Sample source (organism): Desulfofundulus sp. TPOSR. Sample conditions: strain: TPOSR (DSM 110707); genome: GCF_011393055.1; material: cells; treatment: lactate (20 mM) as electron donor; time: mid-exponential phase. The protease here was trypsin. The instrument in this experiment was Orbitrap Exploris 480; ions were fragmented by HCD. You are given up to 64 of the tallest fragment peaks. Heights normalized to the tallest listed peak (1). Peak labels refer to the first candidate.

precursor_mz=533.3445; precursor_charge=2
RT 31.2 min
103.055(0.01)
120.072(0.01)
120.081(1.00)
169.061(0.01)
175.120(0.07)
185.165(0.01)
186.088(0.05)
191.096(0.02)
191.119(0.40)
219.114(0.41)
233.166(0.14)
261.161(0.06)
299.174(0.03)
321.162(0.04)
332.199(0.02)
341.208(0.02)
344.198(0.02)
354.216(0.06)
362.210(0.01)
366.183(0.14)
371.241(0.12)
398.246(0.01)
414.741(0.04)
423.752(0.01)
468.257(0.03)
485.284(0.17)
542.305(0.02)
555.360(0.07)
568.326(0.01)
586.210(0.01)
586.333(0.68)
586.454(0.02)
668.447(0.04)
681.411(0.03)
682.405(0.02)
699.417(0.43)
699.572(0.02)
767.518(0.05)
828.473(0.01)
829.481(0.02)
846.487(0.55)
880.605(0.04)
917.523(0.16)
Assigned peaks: 175.120: y1+ +R, 555.360: y5+, 668.447: y6+ +L, 767.518: y7+ +V, 880.605: y8+ +I, 186.088: b2+ +GQ, 299.174: b3+ +I, 398.246: b4+ +V, 169.061: b2-NH3+
Possible identities:
#1 GQIVLPVALR (confidence 90%)
Mods: none
Calculated monoisotopic mass: 1064.6706 Da
Error: +3.6 ppm
Matched intensity: 7%
Measured neutral mass: 1064.674 Da
Stretches of unproven order: G1-Q2, P6-L9
Probable co-eluting peptide: FAFLTNPVR [z=2] - 219.114: b2+, 366.183: b3+, 371.241: y3+, 485.284: y4+, 586.333: y5+, 699.417: y6+, 846.487: y7+, 917.523: y8+